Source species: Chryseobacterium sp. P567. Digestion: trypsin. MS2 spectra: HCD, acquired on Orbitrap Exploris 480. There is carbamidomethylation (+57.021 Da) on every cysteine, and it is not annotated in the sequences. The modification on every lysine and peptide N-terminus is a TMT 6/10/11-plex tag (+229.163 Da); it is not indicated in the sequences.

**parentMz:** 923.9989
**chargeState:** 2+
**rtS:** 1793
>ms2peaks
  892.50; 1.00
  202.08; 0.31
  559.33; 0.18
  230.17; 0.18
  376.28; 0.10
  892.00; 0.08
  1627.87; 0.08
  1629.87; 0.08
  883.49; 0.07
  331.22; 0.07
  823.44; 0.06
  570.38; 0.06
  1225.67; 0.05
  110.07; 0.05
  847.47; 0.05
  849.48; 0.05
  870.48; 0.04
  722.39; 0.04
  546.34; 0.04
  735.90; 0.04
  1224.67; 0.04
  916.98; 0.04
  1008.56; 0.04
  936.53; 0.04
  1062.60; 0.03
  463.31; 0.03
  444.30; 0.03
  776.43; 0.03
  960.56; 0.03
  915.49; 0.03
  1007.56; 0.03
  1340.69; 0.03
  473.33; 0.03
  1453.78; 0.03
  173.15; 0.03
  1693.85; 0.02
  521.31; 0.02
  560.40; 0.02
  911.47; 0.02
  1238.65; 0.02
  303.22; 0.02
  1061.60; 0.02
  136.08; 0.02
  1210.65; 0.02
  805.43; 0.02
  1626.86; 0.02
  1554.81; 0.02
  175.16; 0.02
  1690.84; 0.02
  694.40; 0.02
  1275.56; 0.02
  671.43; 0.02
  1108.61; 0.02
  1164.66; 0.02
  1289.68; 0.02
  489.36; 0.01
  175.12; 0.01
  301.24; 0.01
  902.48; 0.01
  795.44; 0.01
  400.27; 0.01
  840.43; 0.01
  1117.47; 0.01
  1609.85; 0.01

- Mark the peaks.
  y1+ at 376.28, y2+ at 463.31, y5+ at 840.43, y6+ at 911.47, b1+ at 331.22, b2+ at 444.30, b3+ at 559.33, b4+ at 722.39, b5+ at 823.44, b6+ at 936.53, b7+ at 1007.56, b8+ at 1108.61, y3-CH4SO+ at 546.34, y5-CH4SO+ at 776.43, y6-CH4SO+ at 847.47, y7-CH4SO+ at 960.56, y8-CH4SO+ at 1061.60, y9-CH4SO+ at 1224.67, b5-H2O+ at 805.43, a1+ at 303.22, a4+ at 694.40, a5+ at 795.44, parent-CH4SO++ at 892.00, parent-NH3++ at 915.49, imm(Y) at 136.08, whole tag at 230.17, b7+ isotope at 1008.56, y9-CH4SO+ isotope at 1225.67

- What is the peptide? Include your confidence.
  TIDYTIATEM[Oxidation]SK [0.99]

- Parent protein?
  Isocitrate lyase (aceA, A0A411DK10, Chryseobacterium indologenes), residues 41 to 52.

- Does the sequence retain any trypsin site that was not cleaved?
  Missed cleavages: none.